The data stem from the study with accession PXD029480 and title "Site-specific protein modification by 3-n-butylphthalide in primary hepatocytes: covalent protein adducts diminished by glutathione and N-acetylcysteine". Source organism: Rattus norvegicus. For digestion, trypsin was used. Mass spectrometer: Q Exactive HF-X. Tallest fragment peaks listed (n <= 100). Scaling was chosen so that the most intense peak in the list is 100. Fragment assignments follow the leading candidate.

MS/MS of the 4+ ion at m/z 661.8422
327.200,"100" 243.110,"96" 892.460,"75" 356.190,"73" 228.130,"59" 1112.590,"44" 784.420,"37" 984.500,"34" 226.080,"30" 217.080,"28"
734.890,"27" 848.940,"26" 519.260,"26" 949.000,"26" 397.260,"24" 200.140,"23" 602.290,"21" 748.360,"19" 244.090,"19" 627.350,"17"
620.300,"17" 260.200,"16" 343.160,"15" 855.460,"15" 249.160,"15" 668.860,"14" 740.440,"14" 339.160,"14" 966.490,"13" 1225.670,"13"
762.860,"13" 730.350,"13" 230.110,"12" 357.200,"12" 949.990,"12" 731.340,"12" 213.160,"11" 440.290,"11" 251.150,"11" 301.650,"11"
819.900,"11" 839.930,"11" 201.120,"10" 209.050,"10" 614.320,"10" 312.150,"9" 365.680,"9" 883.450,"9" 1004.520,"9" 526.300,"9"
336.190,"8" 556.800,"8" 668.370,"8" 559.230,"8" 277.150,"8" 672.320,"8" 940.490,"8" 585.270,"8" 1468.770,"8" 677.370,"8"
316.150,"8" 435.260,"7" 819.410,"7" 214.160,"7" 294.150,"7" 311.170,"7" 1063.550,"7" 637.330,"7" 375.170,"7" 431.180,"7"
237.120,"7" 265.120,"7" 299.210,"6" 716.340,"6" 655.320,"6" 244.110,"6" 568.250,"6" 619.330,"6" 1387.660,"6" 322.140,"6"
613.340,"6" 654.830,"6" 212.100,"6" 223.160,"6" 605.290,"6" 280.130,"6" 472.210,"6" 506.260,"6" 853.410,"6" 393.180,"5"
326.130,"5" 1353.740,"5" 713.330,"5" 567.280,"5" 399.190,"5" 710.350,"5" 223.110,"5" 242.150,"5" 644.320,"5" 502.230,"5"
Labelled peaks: 217.080 [int(SE)], 226.080 [b2-17], 242.150 [int(QI)], 243.110 [b2], 251.150 [int(HI)], 260.200 [y2], 265.120 [int(YT)], 316.150 [int(SEV)], 339.160 [b3-17], 343.160 [int(VDQ)], 356.190 [b3], 393.180 [int(YTQ)], 397.260 [y3], 431.180 [int(SEVD)], 502.230 [b4-17], 506.260 [int(QIYT)], 519.260 [b4], 526.300 [y4], 556.800 [y9^2], 602.290 [b5-18], 613.340 [y10^2], 620.300 [b5], 627.350 [y5], 668.370 [y11-18^2], 668.860 [y11-17^2], 677.370 [y11^2], 730.350 [b6-18], 731.340 [b6-17], 734.890 [y12^2], 740.440 [y6], 748.360 [b6], 784.420 [y13^2], 839.930 [y14-18^2], 848.940 [y14^2], 855.460 [y7], 883.450 [y15-18^2], 892.460 [y15^2], 940.490 [y16-17^2], 949.000 [y16^2], 966.490 [y8-18], 984.500 [y8], 1004.520 [y17-17^2], 1063.550 [y18^2], 1112.590 [y9], 1225.670 [y10], 1353.740 [y11], 1468.770 [y12]
Best candidate: NQIYTQLSEVDQIKEDLTEHIK
Conf.: 99%
Could also be: none close
Chemical formula: C115H186N30O41; Explained intensity: 61%; Backbone bonds with an ion: 19 of 21; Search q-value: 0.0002